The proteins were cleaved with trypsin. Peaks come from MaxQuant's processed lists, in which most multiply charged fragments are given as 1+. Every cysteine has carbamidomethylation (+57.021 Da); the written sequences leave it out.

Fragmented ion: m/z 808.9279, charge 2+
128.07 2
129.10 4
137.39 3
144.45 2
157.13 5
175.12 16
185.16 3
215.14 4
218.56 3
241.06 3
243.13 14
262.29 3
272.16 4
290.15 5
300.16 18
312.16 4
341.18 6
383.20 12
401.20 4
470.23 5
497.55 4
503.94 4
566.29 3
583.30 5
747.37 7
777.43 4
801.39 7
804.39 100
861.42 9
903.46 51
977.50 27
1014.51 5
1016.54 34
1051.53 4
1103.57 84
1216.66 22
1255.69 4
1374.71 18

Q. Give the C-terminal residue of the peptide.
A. It is arginine (R).

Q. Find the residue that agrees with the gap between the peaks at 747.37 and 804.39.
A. The gap comes to 57.02. The residue that fits is glycine (G), residue mass 57.02.

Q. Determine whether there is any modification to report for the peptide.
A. No, none.

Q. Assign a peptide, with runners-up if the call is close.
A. LESALSLVGATGVEDR, 99%

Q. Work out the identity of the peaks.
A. 175.12: y1, 215.14: a2, 243.13: b2, 272.16: internal SAL, 290.15: y2, 312.16: b3-H2O, 383.20: b4-H2O, 401.20: b4, 747.37: y7, 804.39: y8, 903.46: y9, 1016.54: y10, 1103.57: y11, 1216.66: y12, 1374.71: y14

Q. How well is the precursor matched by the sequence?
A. Referenced to the computed m/z of 808.9281, the error is -0.3 ppm.

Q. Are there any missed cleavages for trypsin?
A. No missed sites.